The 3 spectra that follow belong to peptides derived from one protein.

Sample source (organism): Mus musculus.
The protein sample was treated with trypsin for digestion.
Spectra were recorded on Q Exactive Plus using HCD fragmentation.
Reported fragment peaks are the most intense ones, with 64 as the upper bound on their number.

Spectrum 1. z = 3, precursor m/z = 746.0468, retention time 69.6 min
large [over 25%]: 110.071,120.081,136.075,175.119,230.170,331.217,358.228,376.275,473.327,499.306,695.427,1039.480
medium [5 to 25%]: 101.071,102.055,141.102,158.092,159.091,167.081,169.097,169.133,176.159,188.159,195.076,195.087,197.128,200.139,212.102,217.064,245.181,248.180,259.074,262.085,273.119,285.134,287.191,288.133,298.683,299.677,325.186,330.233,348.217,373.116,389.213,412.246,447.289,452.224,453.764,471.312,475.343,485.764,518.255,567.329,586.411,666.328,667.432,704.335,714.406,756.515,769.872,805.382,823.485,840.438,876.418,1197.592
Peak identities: 101.071 = Imm-Q | 102.055 = Imm-E | 136.075 = Imm-Y | 158.092 = y1-NH3 | 159.091 = Imm-W | 175.119 = y1 | 230.170 = tag ion | 273.119 = y2-NH3 | 325.186 = internal PVQ | 331.217 = b1 | 389.213 = y3 | 471.312 = a3 | 499.306 = b3 | 518.255 = y4 | 667.432 = a5 | 695.427 = b5 | 704.335 = y5 | 805.382 = y6 | 823.485 = b6 | 876.418 = y7 | 1039.480 = y8
Hits:
1. [TMT6plex]-TPAPVQM[Oxidation]NLYATWEVDR, 0.99

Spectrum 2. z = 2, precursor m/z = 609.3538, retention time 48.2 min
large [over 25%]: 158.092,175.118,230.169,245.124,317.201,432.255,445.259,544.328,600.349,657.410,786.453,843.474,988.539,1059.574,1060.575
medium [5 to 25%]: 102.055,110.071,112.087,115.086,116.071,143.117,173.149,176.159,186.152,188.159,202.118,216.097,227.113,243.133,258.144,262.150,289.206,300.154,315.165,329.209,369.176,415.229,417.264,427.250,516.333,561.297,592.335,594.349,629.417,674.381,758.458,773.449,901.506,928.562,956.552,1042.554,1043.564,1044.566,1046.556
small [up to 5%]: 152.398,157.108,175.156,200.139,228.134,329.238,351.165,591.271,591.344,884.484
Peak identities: 102.055 = Imm-E | 112.087 = Imm-R-NH3 | 157.108 = y1-H2O | 158.092 = y1-NH3 | 175.118 = y1 | 200.139 = internal QV-CO | 228.134 = internal QV | 230.169 = tag ion | 243.133 = internal IE | 245.124 = y2-NH3 | 258.144 = internal GIS | 262.150 = y2 | 289.206 = a1 | 300.154 = internal IEG | 317.201 = b1 | 415.229 = y4-NH3 | 417.264 = a2 | 427.250 = b2-H2O | 432.255 = y4 | 445.259 = b2 | 516.333 = a3 | 544.328 = b3 | 561.297 = y5 | 600.349 = p-H2O^2+ | 629.417 = a4 | 657.410 = b4 | 674.381 = y6 | 758.458 = a5 | 773.449 = y7 | 786.453 = b5 | 843.474 = b6 | 884.484 = y8-NH3 | 901.506 = y8 | 928.562 = a7 | 956.552 = b7
Hits:
1. [TMT6plex]-SQVIEGISR, 0.99

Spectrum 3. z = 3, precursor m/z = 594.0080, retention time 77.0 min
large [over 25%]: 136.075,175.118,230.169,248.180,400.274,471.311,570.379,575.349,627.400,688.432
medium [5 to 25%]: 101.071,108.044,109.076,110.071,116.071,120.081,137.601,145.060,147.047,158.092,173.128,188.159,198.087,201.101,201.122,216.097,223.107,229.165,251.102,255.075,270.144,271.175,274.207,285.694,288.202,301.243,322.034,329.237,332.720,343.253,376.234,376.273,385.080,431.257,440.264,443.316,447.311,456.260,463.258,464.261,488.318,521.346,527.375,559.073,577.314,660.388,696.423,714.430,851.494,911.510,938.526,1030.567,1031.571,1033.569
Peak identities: 101.071 = Imm-Q | 136.075 = Imm-Y | 145.060 = internal GS | 158.092 = y1-NH3 | 173.128 = internal LS-CO | 175.118 = y1 | 198.087 = internal SQ-H2O | 201.122 = internal LS | 216.097 = internal SQ | 223.107 = internal SY-CO | 230.169 = tag ion | 251.102 = internal SY | 271.175 = y2-NH3 | 288.202 = y2 | 301.243 = a1 | 329.237 = b1 | 400.274 = b2 | 443.316 = a3 | 471.311 = b3 | 488.318 = y4 | 570.379 = b4 | 575.349 = y5 | 577.314 = y10^2+ | 627.400 = b5 | 688.432 = y6 | 696.423 = b6-H2O | 714.430 = b6 | 851.494 = y7 | 911.510 = b8-H2O | 938.526 = y8
Hits:
1. [TMT6plex]-VAAVGSQSYLSSILR, 0.99

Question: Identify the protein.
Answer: Phosphofurin acidic cluster sorting protein 1 (Pacs1, Q8K212).

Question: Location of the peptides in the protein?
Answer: TPAPVQMNLYATWEVDR (93-109), VAAVGSQSYLSSILR (624-638), SQVIEGISR (902-910).

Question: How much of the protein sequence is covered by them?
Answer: 41 of the 961 residues, or 4%.